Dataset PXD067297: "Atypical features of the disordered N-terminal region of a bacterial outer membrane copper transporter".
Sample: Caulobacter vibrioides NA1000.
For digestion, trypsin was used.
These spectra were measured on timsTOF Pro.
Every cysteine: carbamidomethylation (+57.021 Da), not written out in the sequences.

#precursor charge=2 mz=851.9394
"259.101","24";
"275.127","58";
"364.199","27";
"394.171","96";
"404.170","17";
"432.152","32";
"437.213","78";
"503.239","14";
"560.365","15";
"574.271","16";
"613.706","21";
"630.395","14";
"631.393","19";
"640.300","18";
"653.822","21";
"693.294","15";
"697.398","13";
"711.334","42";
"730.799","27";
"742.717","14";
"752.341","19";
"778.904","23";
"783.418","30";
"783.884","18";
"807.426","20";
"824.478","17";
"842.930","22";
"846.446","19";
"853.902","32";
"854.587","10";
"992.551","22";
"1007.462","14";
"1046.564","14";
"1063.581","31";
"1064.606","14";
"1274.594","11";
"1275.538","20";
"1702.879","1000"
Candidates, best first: {"HHHEVAPAQHELGLK": "confident"}
Mods: none
Mass error: -3.3 ppm
Share of listed intensity explained: 75%
Cleavages seen: 7 of 14
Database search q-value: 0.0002
Organism: Caulobacter vibrioides
Measured neutral mass: 1701.864 Da
Residues whose order the peaks leave open: H3-V5, P7-A8, H10-L14
Ions assigned: prec = 1702.879, b3-18 = 394.171, b2 = 275.127, b6 = 711.334, y10 = 1063.581, y14(2+) = 783.418, b14(2+) = 778.904, prec-18(2+) = 842.930, y9 = 992.551, y7-17 = 807.426, b5 = 640.300, y7 = 824.478, internal-HHE = 404.170, internal-HHEV = 503.239, b9 = 1007.462, y10-17 = 1046.564